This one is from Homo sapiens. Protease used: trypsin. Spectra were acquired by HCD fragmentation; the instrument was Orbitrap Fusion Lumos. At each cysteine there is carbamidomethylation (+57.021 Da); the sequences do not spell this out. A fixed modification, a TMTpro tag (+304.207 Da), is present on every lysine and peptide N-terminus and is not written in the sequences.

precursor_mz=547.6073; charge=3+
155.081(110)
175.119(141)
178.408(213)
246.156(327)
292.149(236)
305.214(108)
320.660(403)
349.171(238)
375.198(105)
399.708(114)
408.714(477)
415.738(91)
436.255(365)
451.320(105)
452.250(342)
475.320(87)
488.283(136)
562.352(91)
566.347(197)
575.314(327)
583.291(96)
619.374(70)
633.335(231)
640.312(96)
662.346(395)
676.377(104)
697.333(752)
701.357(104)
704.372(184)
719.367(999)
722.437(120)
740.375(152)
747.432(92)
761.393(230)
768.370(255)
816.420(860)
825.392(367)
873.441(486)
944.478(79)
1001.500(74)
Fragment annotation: 175.119 -> y1 +R, 246.156 -> y2 +A, 375.198 -> y3 +E, 488.283 -> y4 +L, 575.314 -> y5 +S, 662.346 -> y6 +S, 719.367 -> y7 +G, 816.420 -> y8 +P, 408.714 -> y8²⁺, 873.441 -> y9 +G, 944.478 -> y10 +A, 1001.500 -> y11 +G, 436.255 -> b1 +M, 583.291 -> b2 +M[Oxidation], 640.312 -> b3 +G, 697.333 -> b4 +G, 768.370 -> b5 +A, 825.392 -> b6 +G, 701.357 -> y7-H2O, 399.708 -> y8-H2O²⁺, 633.335 -> b4-CH4SO, 704.372 -> b5-CH4SO, 761.393 -> b6-CH4SO, 740.375 -> a5, 155.081 -> internal-GP, 305.214 -> whole tag
Proposed sequence: MM[Oxidation]GGAGPGSSLEAR
Probability correct: 60%
Not ruled out: M[Oxidation]MGGAGPGSSLEAR (prob. 40%)
Organism: Homo sapiens | Neutral mass: 1639.800 Da